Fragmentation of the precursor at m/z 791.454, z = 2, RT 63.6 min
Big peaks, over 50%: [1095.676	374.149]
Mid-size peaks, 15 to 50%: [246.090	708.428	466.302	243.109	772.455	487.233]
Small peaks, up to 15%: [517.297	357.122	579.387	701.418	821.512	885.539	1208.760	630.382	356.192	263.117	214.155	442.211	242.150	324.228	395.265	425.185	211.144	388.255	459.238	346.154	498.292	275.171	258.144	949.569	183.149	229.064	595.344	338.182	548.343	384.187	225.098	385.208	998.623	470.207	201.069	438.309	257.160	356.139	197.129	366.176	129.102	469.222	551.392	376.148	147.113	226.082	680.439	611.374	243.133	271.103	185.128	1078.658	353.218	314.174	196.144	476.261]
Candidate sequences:
- MNQLPLLAAIEIQK: near certain, 99%
Modifications: none
Elemental formula: C71H124N18O20S
Source protein: Biotinidase (BTD, P43251)
Position in protein: 273-286
Species: Homo sapiens
Observed mass: 1580.893 Da
Peak annotations: 1095.676: y10, 374.149: b3, 246.090: b2, 466.302: PLLAA internal, 243.109: NQ internal, 772.455: y7, 487.233: b4, 517.297: y4, 357.122: b3-NH3, 579.387: PLLAAI internal, 701.418: y6, 885.539: y8, 1208.760: y11, 630.382: y5, 356.192: NQL internal, 214.155: QL-CO internal, 242.150: QL internal, 324.228: LPL internal, 395.265: PLLA internal, 211.144: LP internal, 388.255: y3, 459.238: a4, 346.154: a3, 275.171: y2, 258.144: y2-NH3, 183.149: LP-CO internal, 229.064: b2-NH3, 548.343: y10(2+), 385.208: AAIE internal, 998.623: y9, 470.207: b4-NH3, 257.160: y2-H2O, 356.139: b3-H2O, 129.102: y1-H2O, 469.222: b4-H2O, 147.113: y1, 243.133: IE internal, 185.128: LA internal, 1078.658: y10-NH3

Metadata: Organism(s): Homo sapiens. Fragmentation type: HCD.